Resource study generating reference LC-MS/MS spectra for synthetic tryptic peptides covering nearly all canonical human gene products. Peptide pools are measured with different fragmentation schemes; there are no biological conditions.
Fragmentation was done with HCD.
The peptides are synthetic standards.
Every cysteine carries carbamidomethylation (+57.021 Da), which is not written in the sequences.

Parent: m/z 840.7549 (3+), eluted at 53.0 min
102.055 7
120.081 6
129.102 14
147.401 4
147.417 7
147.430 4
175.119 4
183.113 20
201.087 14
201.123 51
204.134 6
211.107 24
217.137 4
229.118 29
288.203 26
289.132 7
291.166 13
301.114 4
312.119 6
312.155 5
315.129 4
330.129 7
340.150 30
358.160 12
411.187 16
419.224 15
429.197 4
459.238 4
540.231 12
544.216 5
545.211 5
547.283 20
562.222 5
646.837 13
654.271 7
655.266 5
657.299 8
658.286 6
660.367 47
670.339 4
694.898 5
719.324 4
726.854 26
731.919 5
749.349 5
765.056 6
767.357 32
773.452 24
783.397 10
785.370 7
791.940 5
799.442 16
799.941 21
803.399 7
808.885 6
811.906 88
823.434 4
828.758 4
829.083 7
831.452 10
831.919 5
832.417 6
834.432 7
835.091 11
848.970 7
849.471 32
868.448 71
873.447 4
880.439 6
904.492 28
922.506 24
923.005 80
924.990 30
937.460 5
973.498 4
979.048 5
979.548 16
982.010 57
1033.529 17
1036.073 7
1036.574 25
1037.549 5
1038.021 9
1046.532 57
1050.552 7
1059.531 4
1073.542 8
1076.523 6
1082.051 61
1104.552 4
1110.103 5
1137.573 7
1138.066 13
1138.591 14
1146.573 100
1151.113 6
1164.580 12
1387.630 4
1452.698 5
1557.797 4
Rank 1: EVEAENLLGLCKMEMILQQSGK [99%]
Mods: only the fixed ones
Elemental formula: C106H182N28O36S3
Calculated monoisotopic mass: 2519.2434 Da
Observed mass: 2519.243 Da
Residues whose order the peaks leave open: E1-V2, G21-K22
Ions assigned: 102.055 is a1, 129.102 is y1-18, 201.087 is internal-EA, 201.123 is a2, 204.134 is y2, 211.107 is b2-18, 229.118 is b2, 289.132 is internal-CK, 291.166 is y3, 312.119 is internal-EAE-18, 315.129 is internal-AEN, 330.129 is internal-EAE, 340.150 is b3-18, 358.160 is b3, 411.187 is b4-18, 419.224 is y4, 429.197 is b4, 459.238 is internal-GLCK, 540.231 is b5-18, 547.283 is y5, 646.837 is y11^2, 654.271 is b6-18, 660.367 is y6, 726.854 is y12^2, 767.357 is b7-18, 773.452 is y7, 783.397 is y13^2, 785.370 is b7, 803.399 is y14-17^2, 808.885 is b14^2, 811.906 is y14^2, 868.448 is y15^2, 880.439 is b8-18, 904.492 is y8, 924.990 is y16^2, 937.460 is b9-18, 973.498 is y17-17^2, 982.010 is y17^2, 1033.529 is y9, 1038.021 is y18-17^2, 1046.532 is y18^2, 1050.552 is b10-18, 1073.542 is y19-17^2, 1082.051 is y19^2, 1137.573 is y20-18^2, 1138.066 is y20-17^2, 1146.573 is y20^2, 1164.580 is y10, 1452.698 is y12